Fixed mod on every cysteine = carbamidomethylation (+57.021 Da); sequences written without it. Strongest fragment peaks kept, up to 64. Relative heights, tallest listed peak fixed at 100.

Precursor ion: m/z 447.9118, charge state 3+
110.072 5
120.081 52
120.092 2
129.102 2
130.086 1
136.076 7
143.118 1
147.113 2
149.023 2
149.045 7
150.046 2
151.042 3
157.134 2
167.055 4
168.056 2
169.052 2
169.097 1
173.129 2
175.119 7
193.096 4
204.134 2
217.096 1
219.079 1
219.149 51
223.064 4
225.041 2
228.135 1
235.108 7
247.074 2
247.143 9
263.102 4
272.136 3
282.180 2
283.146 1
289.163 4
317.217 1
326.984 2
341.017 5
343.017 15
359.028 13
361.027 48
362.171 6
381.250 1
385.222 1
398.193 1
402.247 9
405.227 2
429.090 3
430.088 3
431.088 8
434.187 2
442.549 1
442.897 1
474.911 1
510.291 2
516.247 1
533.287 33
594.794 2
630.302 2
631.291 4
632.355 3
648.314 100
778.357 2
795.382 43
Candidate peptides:
1. PAIVEAGGMQALGK, likely, 75%
Observed mass: 1340.714 Da
Fragment ions:
y1	147.113
y2	204.134
y3	317.217
b2	169.097
b3	282.180
b4	381.250
b5	510.291
y1-H2O	129.102
y1-NH3	130.086

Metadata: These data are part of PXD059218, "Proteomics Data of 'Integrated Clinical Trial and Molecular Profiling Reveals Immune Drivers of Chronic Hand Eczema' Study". Sample from Homo sapiens. Recorded for this sample: material: skin. Protease: trypsin. Fragmentation was carried out by HCD, with Orbitrap Exploris 480 as the instrument.